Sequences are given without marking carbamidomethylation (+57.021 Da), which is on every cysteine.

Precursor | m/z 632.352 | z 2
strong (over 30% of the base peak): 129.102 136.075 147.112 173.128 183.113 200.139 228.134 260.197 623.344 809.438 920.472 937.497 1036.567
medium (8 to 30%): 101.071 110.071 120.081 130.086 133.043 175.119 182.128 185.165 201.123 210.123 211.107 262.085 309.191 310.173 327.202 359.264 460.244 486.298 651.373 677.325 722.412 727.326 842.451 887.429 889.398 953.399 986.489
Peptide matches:
1. QVVQSAYEVIK [0.99]
Formula: C57H94N14O18
Calculated monoisotopic mass: 1262.6871 Da
Intensity explained: 71%
Backbone bonds with an ion: 8 of 10
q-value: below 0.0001
Organism: Nasonia vitripennis
Precursor neutral mass: 1262.689 Da
Order not shown by the fragments: Q1-V2, Y7-E8
Matched peaks:
mz,ion
101.071,a1
129.102,y1-H2O
130.086,y1-NH3
136.075,imm Y
147.112,y1
200.139,a2
210.123,b2-H2O
211.107,b2-NH3
228.134,b2
260.197,y2
309.191,b3-H2O
310.173,b3-NH3
327.202,b3
359.264,y3
460.244,y8-H2O++
623.344,precursor-H2O++
651.373,y5
722.412,y6
809.438,y7
887.429,b8-H2O
920.472,y8-NH3
937.497,y8
986.489,b9-H2O
1036.567,y9

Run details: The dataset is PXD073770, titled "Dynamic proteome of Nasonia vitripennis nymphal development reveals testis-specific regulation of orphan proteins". The origin of the sample is Nasonia vitripennis. The protease used was trypsin. The mass spectrometer used for acquisition was Q Exactive HF.